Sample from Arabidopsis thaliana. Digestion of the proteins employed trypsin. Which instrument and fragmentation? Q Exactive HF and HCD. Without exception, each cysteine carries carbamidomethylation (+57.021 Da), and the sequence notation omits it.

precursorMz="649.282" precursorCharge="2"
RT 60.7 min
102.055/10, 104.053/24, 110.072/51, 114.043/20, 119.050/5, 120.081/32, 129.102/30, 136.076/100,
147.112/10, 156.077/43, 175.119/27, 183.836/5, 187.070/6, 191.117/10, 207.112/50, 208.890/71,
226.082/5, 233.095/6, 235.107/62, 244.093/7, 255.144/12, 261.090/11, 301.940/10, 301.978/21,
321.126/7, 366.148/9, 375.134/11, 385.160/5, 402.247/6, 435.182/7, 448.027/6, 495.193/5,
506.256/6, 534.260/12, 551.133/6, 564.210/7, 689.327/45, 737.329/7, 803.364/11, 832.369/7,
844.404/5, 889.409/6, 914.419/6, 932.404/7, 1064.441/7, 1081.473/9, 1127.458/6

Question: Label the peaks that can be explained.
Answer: y1 at 156.077, y2 at 255.144, y6 at 689.327, y7 at 803.364, y8 at 932.404, b2 at 235.107, b3 at 366.148, b4 at 495.193, a2 at 207.112, internal EN-H2O at 226.082, internal ME-CO at 233.095, internal EN at 244.093, internal ME at 261.090, internal MEN at 375.134, imm(E) at 102.055, imm(M) at 104.053, imm(H) at 110.072, imm(Y) at 136.076

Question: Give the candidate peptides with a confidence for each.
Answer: YAMENPSSYVH
Probability: 99%